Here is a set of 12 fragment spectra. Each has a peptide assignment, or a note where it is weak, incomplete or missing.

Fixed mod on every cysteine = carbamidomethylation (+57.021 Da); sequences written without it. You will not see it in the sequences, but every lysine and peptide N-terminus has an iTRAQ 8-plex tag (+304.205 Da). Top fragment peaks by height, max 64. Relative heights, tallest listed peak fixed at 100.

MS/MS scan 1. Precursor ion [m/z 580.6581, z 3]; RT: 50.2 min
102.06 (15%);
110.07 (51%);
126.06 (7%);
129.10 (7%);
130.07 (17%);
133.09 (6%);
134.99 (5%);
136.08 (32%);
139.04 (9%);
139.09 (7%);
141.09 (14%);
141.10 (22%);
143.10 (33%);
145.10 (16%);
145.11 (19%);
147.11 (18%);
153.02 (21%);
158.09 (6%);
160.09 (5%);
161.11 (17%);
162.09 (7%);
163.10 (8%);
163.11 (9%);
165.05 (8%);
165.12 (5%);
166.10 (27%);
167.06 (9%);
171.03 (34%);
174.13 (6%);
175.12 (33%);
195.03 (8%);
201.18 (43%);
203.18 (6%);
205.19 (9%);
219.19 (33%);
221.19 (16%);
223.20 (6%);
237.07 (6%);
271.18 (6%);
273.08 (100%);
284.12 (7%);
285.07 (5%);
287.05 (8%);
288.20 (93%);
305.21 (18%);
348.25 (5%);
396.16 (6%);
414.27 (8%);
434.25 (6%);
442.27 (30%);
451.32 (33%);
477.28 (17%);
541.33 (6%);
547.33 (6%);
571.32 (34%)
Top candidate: HVN(+0.98)GTELLPADLR
Confidence in the match: possible, 45%
Other candidates: HVNGTELLPADLR as its M+1 isotope (unlikely, 10%); other (possible, 45%)
The 1 Da shift has two readings: isotope or deamidation.
Matched peaks under the best match: Imm-E 102.06, Imm-H 110.07, y1-NH3 158.09, y1 175.12, b2²⁺ 271.18, internal PAD 284.12, y2 288.20, whole tag 305.21, a1 414.27, b1 442.27, y5 571.32

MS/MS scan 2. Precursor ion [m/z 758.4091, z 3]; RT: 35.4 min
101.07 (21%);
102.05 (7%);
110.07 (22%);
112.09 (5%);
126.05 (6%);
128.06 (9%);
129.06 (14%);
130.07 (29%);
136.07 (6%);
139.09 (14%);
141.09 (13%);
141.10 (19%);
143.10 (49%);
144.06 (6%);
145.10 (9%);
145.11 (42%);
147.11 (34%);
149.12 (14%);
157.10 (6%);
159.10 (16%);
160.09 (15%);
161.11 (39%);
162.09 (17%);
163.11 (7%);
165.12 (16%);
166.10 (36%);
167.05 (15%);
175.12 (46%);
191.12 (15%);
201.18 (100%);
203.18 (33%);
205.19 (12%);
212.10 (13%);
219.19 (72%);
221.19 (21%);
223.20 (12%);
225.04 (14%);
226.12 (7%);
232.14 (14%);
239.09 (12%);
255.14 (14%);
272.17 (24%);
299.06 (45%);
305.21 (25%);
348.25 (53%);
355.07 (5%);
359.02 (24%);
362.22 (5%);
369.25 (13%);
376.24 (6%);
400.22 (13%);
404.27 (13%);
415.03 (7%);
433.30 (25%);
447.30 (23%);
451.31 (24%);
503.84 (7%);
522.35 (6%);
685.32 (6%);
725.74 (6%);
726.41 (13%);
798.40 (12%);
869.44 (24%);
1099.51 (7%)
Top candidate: KGVIANDAIS(+79.97)SEQPR
Confidence in the match: possible, 50%
Other candidates: KGVIANDAISS(+79.97)EQPR (possible, 40%)
Same sequence; the site is what is uncertain.
Organism: Drosophila melanogaster
Matched peaks under the best match: Imm-Q 101.07, Imm-E 102.05, Imm-R-NH3 112.09, y1 175.12, y2-NH3 255.14, y2 272.17, whole tag 305.21, b1²⁺ 369.25, y3 400.22, b3²⁺ 447.30, b4²⁺ 503.84, y6-H3PO4 685.32, parent-H3PO4³⁺ 725.74, y7-H3PO4 798.40, y8-H3PO4 869.44

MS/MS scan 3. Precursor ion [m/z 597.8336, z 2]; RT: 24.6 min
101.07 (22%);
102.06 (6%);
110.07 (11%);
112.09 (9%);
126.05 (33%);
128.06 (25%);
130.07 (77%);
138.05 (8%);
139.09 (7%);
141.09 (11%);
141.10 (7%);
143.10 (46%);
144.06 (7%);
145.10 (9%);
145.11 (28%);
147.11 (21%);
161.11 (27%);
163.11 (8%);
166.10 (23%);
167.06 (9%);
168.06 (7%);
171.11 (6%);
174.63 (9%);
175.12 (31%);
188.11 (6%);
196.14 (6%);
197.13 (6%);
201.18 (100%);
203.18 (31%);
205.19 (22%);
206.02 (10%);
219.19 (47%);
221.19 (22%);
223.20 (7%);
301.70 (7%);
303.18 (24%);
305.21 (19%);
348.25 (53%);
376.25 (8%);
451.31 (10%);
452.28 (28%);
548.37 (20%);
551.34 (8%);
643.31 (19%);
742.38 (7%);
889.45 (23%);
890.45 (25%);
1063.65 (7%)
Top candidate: FVPNEQR as its M+1 isotope
Confidence in the match: possible, 55%
Other candidates: other (possible, 45%)
Matched peaks: Imm-Q 101.07, Imm-E 102.06, Imm-R-NH3 112.09, y1 175.12, y2 303.18, b1 452.28, y5 643.31, y6 742.38

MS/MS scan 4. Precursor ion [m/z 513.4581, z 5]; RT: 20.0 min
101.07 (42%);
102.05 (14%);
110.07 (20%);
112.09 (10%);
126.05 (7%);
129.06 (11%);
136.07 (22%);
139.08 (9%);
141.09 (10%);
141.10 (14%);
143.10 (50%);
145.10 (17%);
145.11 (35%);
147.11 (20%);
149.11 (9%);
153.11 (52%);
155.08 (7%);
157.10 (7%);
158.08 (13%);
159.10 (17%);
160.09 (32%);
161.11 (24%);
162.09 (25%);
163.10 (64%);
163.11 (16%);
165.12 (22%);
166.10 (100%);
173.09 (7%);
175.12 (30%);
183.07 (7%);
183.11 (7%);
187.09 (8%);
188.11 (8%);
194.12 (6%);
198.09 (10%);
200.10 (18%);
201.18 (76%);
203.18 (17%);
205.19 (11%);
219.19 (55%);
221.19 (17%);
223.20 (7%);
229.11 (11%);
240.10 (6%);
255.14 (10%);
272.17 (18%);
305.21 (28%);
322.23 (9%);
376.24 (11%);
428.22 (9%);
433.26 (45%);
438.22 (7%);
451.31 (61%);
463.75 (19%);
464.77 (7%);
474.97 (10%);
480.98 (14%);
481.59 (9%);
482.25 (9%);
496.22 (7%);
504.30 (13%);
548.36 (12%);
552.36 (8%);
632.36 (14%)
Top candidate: unknown

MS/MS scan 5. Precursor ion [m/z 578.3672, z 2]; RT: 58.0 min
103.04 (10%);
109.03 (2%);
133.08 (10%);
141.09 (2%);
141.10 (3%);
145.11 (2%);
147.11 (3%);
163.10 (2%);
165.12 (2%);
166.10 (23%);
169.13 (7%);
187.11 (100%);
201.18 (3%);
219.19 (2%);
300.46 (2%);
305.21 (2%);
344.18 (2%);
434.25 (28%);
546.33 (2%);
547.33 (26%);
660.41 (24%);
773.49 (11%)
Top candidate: EIILPVPA
Confidence in the match: confident, 98%
Modified residues: only the fixed ones | Chemical formula: C48[13C]7H94N11[15N]O14 | Organism: Drosophila melanogaster | Order taken from the database: P5-V6, P7-A8
Matched peaks: y2 187.11, whole tag 305.21, b1 434.25, b2 547.33, b3 660.41, b4 773.49

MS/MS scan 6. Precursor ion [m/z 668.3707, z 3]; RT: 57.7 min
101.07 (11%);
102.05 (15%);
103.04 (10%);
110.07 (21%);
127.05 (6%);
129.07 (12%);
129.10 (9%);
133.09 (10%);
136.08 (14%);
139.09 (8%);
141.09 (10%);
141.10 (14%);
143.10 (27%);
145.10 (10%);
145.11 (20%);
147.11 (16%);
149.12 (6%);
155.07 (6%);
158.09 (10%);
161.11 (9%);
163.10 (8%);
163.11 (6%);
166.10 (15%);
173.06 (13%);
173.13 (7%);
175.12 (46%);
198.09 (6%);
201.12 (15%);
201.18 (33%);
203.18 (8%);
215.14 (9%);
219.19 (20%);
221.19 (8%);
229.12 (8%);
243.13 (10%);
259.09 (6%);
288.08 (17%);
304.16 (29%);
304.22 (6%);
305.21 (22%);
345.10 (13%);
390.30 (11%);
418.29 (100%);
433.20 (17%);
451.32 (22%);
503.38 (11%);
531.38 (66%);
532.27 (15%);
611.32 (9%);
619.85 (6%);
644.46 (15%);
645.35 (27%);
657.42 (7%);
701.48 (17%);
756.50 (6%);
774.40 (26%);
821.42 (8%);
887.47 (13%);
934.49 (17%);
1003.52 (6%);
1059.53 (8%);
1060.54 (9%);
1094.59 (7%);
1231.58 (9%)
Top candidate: LLIGAGN(+0.98)GDIELVEER
Confidence in the match: probable, 90%
Other candidates: LLIGAGNGDIELVEER as its M+1 isotope (unlikely, 5%)
The 1 Da shift has two readings: isotope or deamidation.
Modified residues: deamidation on N7 | Chemical formula: C80[13C]7H147N22[15N]O30 | Order taken from the database: G6-N7, G8-D9
Matched peaks under the best match: internal GA-CO 101.07, Imm-E 102.05, internal GA 129.07, y1-NH3 158.09, internal GN(+0.98) 173.06, y1 175.12, internal DI-CO 201.12, internal IE-CO 215.14, internal DI 229.12, internal IE 243.13, internal EE 259.09, internal N(+0.98)GD 288.08, y2 304.16, whole tag 305.21, internal GN(+0.98)GD 345.10, a1 390.30, b1 418.29, y3 433.20, a2 503.38, b2 531.38, y4 532.27, b3 644.46, y5 645.35, b4 701.48, y6 774.40, y7 887.47, y9 1059.53, y9+i 1060.54, y11 1231.58

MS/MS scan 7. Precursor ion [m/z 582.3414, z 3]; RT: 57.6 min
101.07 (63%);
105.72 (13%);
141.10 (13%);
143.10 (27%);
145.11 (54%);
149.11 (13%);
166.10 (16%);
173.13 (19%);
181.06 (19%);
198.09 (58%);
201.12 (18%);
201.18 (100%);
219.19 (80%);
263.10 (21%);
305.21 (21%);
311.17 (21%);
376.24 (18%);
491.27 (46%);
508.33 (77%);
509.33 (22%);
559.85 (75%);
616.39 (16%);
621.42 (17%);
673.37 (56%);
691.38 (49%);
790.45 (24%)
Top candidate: ADLSVFDALGK as its M+1 isotope
Confidence in the match: possible, 45%
Other candidates: ADSFEGVLIGK as its M+1 isotope (unlikely, 5%); other (possible, 50%)
More than one sequence is compatible with the scan.
Matched peaks under the best match: b2 491.27, y2 508.33, y3 621.42, b4-H2O 673.37, b5 790.45

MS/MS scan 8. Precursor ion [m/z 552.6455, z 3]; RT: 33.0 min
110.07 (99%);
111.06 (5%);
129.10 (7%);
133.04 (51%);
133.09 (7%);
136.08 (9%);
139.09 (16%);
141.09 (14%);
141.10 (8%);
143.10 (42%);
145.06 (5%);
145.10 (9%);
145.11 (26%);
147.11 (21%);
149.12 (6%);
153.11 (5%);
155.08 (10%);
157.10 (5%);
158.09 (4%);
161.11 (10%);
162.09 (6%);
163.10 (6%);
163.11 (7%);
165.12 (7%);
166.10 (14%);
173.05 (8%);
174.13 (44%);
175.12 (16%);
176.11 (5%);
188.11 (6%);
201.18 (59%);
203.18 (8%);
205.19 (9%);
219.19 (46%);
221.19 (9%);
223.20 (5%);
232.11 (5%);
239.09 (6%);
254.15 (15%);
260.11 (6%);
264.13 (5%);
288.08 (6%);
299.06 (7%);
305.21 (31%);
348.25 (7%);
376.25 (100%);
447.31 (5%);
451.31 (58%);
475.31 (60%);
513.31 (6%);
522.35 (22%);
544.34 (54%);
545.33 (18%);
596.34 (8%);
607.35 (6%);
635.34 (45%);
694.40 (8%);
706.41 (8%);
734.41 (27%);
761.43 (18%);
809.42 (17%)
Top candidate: AVCVIN(+0.98)GDAK
Confidence in the match: probable, 90%
Modified residues: deamidation on N6 | Chemical formula: C57[13C]14H122N18[15N]2O22S | Organism: Drosophila melanogaster | Order taken from the database: G7-D8
Matched peaks: Imm-C(cam) 133.04, internal N(+0.98)GD 288.08, whole tag 305.21, a1 348.25, b1 376.25, a2 447.31, y1 451.31, b2 475.31, y2 522.35, a3 607.35, b3 635.34, y4 694.40, a4 706.41, b4 734.41, y5 809.42

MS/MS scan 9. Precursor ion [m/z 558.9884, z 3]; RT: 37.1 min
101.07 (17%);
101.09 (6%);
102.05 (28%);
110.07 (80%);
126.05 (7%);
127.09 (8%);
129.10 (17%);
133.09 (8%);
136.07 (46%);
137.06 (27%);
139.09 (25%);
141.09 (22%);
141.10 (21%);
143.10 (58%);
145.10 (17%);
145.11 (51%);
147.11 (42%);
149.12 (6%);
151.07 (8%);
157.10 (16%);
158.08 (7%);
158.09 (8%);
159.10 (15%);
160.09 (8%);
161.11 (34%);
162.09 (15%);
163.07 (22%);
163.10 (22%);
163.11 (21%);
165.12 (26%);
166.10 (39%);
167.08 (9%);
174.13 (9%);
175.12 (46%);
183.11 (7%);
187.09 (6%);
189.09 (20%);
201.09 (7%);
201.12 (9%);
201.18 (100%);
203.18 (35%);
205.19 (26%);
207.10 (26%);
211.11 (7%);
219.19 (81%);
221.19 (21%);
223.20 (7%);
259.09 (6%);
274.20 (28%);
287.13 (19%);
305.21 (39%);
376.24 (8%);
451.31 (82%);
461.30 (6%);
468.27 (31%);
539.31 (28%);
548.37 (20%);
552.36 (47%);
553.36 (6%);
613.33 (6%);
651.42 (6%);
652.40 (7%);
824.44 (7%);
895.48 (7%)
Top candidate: YALN(+0.98)GAEVTK
Confidence in the match: probable, 90%
Modified residues: deamidation on N4 | Chemical formula: C61[13C]14H123N17[15N]2O23 | Organism: Drosophila melanogaster | Order taken from the database: N4-G5
Matched peaks: Imm-E 102.05, Imm-Y 136.07, whole tag 305.21, y1 451.31, b1 468.27, b2 539.31, y2 552.36, y3 651.42, b3 652.40, b5 824.44, b6 895.48

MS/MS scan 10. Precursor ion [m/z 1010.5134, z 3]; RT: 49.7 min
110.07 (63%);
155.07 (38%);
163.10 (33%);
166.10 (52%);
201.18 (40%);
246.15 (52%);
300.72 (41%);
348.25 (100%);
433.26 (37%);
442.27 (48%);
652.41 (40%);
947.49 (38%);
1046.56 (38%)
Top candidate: QVSVDNVPTVSSHNLSNAGS(+79.97)PLPVAR
Confidence in the match: possible, 40%
Other candidates: QVSVDNVPTVSSHNLS(+79.97)NAGSPLPVAR (unlikely, 10%); other (possible, 50%)
Same sequence; the site is what is uncertain.
Matched peaks under the best match: Imm-H 110.07, y2 246.15, b1 433.26, y4 442.27, y6 652.41, b6 947.49, b7 1046.56

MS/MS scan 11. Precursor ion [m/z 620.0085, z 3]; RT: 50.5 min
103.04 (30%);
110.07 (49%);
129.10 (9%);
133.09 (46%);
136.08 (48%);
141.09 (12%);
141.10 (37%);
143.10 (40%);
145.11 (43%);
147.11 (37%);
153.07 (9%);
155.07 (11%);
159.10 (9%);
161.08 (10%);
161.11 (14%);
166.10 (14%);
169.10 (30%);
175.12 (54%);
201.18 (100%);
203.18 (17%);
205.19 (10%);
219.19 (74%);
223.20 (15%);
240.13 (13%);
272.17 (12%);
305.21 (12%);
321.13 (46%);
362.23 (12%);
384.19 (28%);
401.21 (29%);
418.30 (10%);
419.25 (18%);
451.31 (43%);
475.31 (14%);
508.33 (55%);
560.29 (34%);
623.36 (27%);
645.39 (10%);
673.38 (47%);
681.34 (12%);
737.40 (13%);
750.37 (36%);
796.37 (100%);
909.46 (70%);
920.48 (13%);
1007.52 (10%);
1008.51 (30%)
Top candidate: NFDDLVINN(+0.98)GK
Confidence in the match: probable, 90%
Modified residues: deamidation on N9 | Chemical formula: C68[13C]14H132N20[15N]2O26 | Order taken from the database: F2-D3
Matched peaks: whole tag 305.21, b1 419.25, y1 451.31, y2 508.33, y3 623.36, b3 681.34, y4 737.40, b4 796.37, b5 909.46, b6 1008.51

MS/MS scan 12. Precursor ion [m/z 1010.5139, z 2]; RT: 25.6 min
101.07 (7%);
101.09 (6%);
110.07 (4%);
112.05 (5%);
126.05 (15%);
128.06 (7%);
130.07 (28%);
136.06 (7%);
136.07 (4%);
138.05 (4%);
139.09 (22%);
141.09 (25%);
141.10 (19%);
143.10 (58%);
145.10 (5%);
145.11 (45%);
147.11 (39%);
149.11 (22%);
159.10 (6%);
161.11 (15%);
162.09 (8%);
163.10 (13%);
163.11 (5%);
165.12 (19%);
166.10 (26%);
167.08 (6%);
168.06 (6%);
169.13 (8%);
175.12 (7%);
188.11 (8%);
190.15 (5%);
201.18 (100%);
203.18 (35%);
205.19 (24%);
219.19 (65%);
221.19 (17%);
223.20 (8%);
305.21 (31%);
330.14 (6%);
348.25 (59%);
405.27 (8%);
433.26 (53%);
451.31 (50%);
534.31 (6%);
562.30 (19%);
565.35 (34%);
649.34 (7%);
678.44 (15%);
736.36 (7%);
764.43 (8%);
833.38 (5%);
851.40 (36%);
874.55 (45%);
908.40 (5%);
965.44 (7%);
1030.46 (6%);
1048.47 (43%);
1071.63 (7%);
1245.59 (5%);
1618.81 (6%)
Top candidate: QESSN(+0.98)GGT(+79.97)PVINK
Confidence in the match: probable, 90%
Modified residues: deamidation on N5 and phosphorylation on T8 | Chemical formula: C68[13C]14H139N22[15N]2O32P | Order taken from the database: P9-V10
Matched peaks: Imm-Q 101.07, whole tag 305.21, a1 405.27, b1 433.26, y1 451.31, a2 534.31, b2 562.30, y2 565.35, b3 649.34, y3 678.44, b4 736.36, b5-H2O 833.38, b5 851.40, y5 874.55, b6 908.40, b7 965.44, b8-H3PO4 1048.47, y8-H3PO4 1071.63

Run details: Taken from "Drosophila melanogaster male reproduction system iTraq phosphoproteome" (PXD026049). Sample species: Drosophila melanogaster. The sample: material: male reproductive system (testis, accessory gland, ejaculatory duct, ejaculatory bulb); extract: TiO2 phosphopeptide enrichment; mixed conditions: Wolbachia wMel-infected and uninfected males, 3 replicates each. Protease used: trypsin. Run on Q Exactive HF, fragmented with HCD.